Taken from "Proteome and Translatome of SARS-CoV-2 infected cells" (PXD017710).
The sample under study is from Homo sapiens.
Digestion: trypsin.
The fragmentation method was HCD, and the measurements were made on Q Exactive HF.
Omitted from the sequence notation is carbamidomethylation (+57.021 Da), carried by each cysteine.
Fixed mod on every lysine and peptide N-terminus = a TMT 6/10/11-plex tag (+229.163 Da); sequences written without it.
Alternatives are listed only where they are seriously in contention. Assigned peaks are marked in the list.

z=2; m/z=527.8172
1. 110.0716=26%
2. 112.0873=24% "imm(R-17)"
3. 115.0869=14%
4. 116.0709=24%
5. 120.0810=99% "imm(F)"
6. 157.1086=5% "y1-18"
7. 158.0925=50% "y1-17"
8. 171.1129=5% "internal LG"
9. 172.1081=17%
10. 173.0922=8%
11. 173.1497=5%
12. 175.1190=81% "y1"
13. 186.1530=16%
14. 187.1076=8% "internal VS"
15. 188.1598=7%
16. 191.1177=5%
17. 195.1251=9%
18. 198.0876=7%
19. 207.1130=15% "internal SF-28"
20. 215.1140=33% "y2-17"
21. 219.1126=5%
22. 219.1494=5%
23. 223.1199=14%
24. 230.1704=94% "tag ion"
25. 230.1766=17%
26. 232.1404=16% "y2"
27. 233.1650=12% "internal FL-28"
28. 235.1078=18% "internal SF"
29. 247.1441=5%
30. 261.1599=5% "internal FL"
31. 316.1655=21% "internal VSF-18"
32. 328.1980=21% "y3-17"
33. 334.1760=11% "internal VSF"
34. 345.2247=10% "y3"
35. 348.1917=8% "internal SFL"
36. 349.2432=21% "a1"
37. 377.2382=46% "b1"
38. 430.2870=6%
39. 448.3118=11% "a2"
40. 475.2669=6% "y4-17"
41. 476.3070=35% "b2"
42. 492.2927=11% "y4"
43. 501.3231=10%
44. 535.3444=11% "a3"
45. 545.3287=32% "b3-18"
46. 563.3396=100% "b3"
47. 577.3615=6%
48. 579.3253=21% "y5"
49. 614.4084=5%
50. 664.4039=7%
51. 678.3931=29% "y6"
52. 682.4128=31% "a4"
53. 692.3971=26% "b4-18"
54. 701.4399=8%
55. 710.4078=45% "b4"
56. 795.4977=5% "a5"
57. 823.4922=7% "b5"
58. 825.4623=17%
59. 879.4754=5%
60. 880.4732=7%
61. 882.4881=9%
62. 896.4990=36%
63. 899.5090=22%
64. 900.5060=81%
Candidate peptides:
1) FVSFLGR [0.99]
PTMs: only the fixed ones
Molecular formula: C48[13C]4H80N11[15N]O11
Theoretical neutral mass: 1053.6174 Da
Precursor error: +2.3 ppm
Intensity explained: 71%
Bond coverage: 6 of 6
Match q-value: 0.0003
Measured neutral mass: 1053.620 Da
Stretches of unproven order: none